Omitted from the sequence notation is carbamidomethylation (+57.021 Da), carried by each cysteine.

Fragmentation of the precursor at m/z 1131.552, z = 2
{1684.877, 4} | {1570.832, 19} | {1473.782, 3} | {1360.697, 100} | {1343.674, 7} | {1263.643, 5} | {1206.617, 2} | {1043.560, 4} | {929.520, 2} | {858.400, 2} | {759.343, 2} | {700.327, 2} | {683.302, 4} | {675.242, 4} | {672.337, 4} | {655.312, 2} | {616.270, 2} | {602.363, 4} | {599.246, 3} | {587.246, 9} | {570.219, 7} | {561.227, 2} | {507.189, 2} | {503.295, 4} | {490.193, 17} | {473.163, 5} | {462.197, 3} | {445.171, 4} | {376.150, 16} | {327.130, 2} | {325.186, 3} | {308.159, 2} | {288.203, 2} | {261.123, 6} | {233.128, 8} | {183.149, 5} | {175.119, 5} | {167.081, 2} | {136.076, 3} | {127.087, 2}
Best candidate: AMPYDNPIPGYNNNVVNTLR
Est. probability: 99%
PTMs: none | Bond coverage: 12 of 19 | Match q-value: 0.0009 | Cleavage: one end was not made by the enzyme
Marked peaks: {"Imm-Y": 136.08, "y1": 175.12, "PY-CO internal": 233.13, "PY internal": 261.12, "y2": 288.20, "NPI internal": 325.19, "DNP internal": 327.13, "PYD internal": 376.15, "PYDN internal": 490.19, "y4": 503.30, "MPYD internal": 507.19, "PYDNP internal": 587.25, "y5": 602.36, "y12-NH3++": 672.34, "b6-NH3": 675.24, "PYDNPI internal": 700.33, "y8": 929.52, "y9": 1043.56, "y10": 1206.62, "y11": 1263.64, "y12-NH3": 1343.67, "y12": 1360.70, "y13": 1473.78, "y14": 1570.83, "y15": 1684.88}

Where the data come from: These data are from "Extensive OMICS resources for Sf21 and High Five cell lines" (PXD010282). Organisms in this study: Spodoptera frugiperda and Trichoplusia ni. Experimental condition: strain: Sf21; material: cells; extract: tryptic peptides, high pH reversed-phase prefractionated; method: MaxQuant Andromeda peak list, HCD FTMS. Proteins were subjected to digestion with trypsin. These are deconvoluted peaks, so an ion of higher charge, the precursor included, can appear at its 1+ m/z.